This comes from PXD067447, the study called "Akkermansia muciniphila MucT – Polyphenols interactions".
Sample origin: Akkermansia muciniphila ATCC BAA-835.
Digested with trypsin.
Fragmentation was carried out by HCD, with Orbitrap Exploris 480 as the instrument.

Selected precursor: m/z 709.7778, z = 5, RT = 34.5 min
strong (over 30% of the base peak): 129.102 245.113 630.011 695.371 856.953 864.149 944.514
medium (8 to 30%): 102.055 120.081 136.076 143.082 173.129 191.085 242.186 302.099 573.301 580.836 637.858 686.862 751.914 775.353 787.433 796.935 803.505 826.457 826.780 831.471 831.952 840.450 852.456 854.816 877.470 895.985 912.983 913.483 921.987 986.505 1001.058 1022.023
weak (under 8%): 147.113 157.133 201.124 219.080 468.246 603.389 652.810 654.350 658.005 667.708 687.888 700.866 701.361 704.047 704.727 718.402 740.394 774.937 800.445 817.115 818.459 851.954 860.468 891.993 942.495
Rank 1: SMANGLRELKHELLSYEAIDNGNSVTVKQSIK
ID confidence: fairly confident
Elemental formula: C152H254N44O51S
Calculated mass: 3543.8355 Da
Precursor mass error: +4.8 ppm
Bonds covered: 13 of 31
Species: Akkermansia muciniphila
Stretches of unproven order: S1-M2, A3-L13, G22-V25, T26-V27, K28-I31
Fragment assignments:
* 147.113 = y1
* 603.389 = y5
* 803.505 = y7
* 580.836 = y11^2+
* 637.858 = y12^2+
* 695.371 = y13^2+
* 751.914 = y14^2+
* 787.433 = y15^2+
* 851.954 = y16^2+
* 219.080 = b2
* 740.394 = b13^2+
* 796.935 = b14^2+
* 840.450 = b15^2+
* 921.987 = b16^2+
* 986.505 = b17^2+
* 658.005 = b17^3+
* 1022.023 = b18^2+
* 129.102 = y1-H2O
* 242.186 = y2-H2O
* 686.862 = y13-NH3^2+
* 912.983 = b16-H2O^2+
* 191.085 = a2
* 102.055 = E immonium
* 136.076 = Y immonium
* 852.456 = y16^2+ iso1
* 913.483 = b16-H2O^2+ iso1